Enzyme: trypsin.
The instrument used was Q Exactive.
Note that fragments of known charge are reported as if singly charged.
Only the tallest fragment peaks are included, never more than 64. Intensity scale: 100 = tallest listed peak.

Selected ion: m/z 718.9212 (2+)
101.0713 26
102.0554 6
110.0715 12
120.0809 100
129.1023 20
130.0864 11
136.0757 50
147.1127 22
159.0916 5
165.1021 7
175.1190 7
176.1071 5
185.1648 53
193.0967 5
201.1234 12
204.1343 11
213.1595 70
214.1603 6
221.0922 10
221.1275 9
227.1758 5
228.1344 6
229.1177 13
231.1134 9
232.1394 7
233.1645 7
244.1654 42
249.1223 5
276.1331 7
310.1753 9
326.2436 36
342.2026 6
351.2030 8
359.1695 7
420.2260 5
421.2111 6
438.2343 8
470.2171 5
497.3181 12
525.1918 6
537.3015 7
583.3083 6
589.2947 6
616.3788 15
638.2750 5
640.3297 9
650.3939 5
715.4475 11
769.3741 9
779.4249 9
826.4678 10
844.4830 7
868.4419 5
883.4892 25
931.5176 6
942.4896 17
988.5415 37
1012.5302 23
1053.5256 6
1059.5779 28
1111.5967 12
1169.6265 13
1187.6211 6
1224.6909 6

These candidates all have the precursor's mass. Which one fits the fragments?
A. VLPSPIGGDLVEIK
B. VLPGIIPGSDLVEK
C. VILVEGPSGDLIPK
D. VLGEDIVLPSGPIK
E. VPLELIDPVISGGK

Answer: C, VILVEGPSGDLIPK. b and y ion matches: 3 for A, 3 for B, 9 for C, 3 for D and 2 for E.

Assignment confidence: very strong
Peak assignments: {"b2": 213.1595, "a2": 185.1648, "y2": 244.1654, "b3": 326.2436, "y9": 883.4892, "y10": 1012.5302, "y1": 147.1127, "y1-18": 129.1023, "y11": 1111.5967, "y1-17": 130.0864, "y8": 826.4678, "b2 isotope": 214.1603, "imm E": 102.0554, "y12": 1224.6909, "internal PSGDLI": 583.3083, "internal LVE": 342.2026}